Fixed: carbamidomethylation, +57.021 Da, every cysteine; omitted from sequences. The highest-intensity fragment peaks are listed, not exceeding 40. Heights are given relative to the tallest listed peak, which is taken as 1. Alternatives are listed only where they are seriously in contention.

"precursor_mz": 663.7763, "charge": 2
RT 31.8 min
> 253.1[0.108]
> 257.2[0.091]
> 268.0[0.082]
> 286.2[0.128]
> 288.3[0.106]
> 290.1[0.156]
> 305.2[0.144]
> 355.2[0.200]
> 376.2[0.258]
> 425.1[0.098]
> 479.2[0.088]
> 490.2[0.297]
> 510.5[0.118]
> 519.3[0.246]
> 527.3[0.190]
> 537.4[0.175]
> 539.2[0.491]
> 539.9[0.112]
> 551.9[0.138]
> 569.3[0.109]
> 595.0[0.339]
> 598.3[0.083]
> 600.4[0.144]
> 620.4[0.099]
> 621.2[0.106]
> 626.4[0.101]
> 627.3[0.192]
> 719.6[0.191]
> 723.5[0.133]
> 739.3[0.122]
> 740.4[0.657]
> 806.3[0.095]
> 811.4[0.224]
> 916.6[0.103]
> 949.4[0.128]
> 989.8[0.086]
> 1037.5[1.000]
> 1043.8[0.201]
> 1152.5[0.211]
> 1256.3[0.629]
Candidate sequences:
1. ECPEAGGSYGGSR - 0.99
Modifications: only the fixed ones; Elemental formula: C52H79N17O22S; Theoretical neutral mass: 1325.5306 Da; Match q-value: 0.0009; Stretches of unproven order: E1-C2, P3-E4, G10-S12
Annotated peaks: [(290.1, "b2"), (376.2, "y4"), (519.3, "y11^2"), (539.2, "y5"), (569.3, "b5-18"), (626.4, "y6"), (740.4, "y8"), (811.4, "y9"), (1037.5, "y11"), (1152.5, "b12")]

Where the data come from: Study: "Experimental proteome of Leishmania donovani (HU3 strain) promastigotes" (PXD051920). The sample was prepared from Leishmania donovani. Experimental condition: strain: HU3; material: promastigote cells; time: mid-logarithmic growth phase; medium: RPMI with 10% fetal bovine serum and hemin. The proteins underwent trypsin digestion. Acquisition instrument: LTQ Orbitrap Velos. Fragment tolerance: 0.5 m/z.